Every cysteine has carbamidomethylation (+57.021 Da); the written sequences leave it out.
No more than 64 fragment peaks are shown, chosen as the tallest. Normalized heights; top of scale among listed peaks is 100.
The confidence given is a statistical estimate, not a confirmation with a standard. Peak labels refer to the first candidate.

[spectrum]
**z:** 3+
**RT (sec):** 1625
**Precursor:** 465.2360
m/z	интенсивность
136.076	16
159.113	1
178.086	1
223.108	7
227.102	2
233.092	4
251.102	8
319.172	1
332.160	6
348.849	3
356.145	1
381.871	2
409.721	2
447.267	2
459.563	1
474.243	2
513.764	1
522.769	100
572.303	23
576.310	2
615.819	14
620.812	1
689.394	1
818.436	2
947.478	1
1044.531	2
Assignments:
319.172 → y3 +GSR
447.267 → y4 +K
576.310 → y5 +E
689.394 → y6 +L
818.436 → y7 +E
409.721 → y7^2+
947.478 → y8 +E
474.243 → y8^2+
1044.531 → y9 +P
522.769 → y9^2+
348.849 → y9^3+
572.303 → y10^2+ +V
381.871 → y10^3+
615.819 → y11^2+ +S
251.102 → b2 +YS
513.764 → y9-18^2+
233.092 → b2-18
332.160 → b3-18
223.108 → a2
459.563 → parent-17^3+
227.102 → PE internal
356.145 → PEE internal
136.076 → immonium Y
Call: YSVPEELEKGSR
Conf.: confident
Theoretical neutral mass: 1392.6885 Da | Precursor error: -1.7 ppm | Explained intensity: 98% | Backbone bonds with an ion: 9 of 11 | Observed mass: 1392.686 Da

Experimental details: The sample: run type: standard. Peptides were fragmented with HCD. No biological sample was used; the peptides were synthesised.